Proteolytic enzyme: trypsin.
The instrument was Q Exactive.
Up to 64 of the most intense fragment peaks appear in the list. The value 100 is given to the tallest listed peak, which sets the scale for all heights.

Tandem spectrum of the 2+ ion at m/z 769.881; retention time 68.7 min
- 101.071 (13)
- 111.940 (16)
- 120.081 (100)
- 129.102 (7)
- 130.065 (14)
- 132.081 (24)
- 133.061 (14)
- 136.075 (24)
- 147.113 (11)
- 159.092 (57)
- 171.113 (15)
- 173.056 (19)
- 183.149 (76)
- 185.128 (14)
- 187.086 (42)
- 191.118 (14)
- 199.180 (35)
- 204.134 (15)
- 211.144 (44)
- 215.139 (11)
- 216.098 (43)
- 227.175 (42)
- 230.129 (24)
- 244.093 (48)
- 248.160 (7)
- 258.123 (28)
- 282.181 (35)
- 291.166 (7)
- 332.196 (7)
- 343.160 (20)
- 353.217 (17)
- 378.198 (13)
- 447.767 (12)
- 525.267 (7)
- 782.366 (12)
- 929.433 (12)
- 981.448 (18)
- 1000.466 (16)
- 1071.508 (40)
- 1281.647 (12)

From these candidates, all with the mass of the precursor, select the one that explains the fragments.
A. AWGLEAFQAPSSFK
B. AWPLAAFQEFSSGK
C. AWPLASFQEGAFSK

AWPLAAFQEFSSGK (B). Compare the matched b and y ions: 4 for A, 11 for B and 5 for C.

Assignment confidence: very likely, 90%
Peak assignments: y1 +K at 147.113 | y2 +G at 204.134 | y3 +S at 291.166 | y4 +S at 378.198 | y5 +F at 525.267 | y7 +QE at 782.366 | y8 +F at 929.433 | y9 +A at 1000.466 | y10 +A at 1071.508 | y12 +PL at 1281.647 | b2 +AW at 258.123 | y1-H2O at 129.102 | a2 at 230.129 | internal PLA at 282.181 | internal PLAA at 353.217 | Imm-Q at 101.071 | Imm-F at 120.081 | Imm-W at 159.092